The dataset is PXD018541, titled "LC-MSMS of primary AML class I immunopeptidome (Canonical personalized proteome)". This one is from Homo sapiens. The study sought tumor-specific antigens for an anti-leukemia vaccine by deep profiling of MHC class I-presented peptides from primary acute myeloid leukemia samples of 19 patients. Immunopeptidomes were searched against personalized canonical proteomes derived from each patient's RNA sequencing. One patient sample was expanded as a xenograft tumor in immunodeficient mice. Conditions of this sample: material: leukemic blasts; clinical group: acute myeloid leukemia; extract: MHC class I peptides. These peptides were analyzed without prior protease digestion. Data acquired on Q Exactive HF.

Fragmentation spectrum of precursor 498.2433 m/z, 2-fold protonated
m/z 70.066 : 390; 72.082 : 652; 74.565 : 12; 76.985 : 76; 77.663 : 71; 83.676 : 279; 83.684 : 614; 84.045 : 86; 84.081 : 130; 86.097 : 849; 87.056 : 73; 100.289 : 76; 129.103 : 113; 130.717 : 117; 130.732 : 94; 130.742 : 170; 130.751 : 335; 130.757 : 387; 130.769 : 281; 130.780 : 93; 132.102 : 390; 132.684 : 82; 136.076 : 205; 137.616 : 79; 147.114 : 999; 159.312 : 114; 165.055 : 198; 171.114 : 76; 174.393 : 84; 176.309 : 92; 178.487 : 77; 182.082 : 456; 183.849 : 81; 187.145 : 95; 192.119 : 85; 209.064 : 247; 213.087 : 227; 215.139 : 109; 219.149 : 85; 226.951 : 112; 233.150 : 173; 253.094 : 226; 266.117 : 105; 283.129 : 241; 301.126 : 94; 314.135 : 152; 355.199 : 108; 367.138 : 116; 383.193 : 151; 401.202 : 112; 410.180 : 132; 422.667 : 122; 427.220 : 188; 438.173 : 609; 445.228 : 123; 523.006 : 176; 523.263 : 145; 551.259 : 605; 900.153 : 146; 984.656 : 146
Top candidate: DHNALPDTL
Probability correct: 0.99
Lower-ranked matches: none found
Calculated mass: 994.4720 Da | Error: +0.1 ppm | Bonds covered: 6 of 8 | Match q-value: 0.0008 | Protein match: Integrin beta-2 (ITGB2, P05107) | Organism: Homo sapiens | Precursor neutral mass: 994.472 Da | Order taken from the database: D1-H2, P6-D7
Peak annotations: immonium P 70.066 | immonium L/I 86.097 | immonium N 87.056 | y1+ 132.102 | y2-H2O+ 215.139 | y2+ 233.150 | b2+ 253.094 | internal PDT 314.135 | b3+ 367.138 | a4+ 410.180 | y4-H2O+ 427.220 | b4+ 438.173 | y4+ 445.228 | a5+ 523.263 | b5+ 551.259